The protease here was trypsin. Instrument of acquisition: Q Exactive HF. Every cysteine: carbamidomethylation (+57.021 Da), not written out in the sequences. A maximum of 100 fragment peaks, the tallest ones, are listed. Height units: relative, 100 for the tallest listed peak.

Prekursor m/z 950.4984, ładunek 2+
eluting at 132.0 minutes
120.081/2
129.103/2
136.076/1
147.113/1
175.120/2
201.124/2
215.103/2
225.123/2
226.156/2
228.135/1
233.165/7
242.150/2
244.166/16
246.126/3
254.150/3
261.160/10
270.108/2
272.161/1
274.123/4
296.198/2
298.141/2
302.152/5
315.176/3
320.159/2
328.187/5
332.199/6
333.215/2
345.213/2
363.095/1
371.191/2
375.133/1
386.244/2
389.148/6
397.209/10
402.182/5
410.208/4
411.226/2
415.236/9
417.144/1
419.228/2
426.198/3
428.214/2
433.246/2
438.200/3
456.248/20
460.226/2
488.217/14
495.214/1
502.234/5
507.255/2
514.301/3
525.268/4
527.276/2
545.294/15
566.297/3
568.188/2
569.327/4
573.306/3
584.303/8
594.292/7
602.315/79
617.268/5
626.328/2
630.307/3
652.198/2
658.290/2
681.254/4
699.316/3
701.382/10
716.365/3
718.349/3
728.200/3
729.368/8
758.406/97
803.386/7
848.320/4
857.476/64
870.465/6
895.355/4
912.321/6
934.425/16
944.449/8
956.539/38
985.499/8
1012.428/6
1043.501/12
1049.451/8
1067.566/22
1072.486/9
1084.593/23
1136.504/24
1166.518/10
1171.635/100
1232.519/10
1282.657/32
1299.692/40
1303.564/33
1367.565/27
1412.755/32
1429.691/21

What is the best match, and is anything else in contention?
{"VDLCLQSQVVGVGPDSVK": 0.99}

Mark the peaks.
y12: 1171.64
y8: 758.41
y6: 602.32
y9: 857.48
y13: 1299.69
y10: 956.54
y13-NH3: 1282.66
y11: 1084.59
y11-NH3: 1067.57
y5: 545.29
b4: 488.22
y7: 701.38
b6: 729.37
y6-H2O: 584.30
b8: 944.45
int DLC: 389.15
int DLCL: 502.23
b3: 328.19
int CLQ: 402.18
int LC: 274.12
int VGP: 254.15
int LC-CO: 246.13
y3: 333.22
int LQ: 242.15
a4: 460.23
b2: 215.10
int GPD: 270.11
y1-H2O: 129.10
y5-H2O: 527.28
int QV: 228.14
y1: 147.11

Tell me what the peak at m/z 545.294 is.
mz=545.294; ion=y5; description=the last 5 residues (PDSVK), charge 1+

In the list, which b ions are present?
b2, b3, b4, b6 and b8.

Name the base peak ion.
Identity of m/z 1171.635: y12 - the last 12 residues (SQVVGVGPDSVK), charge 1+.

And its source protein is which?
NADH:ubiquinone reductase (non-electrogenic) (BN1205_039320, A0A0F7UUH3, Toxoplasma gondii), residues 334 to 351.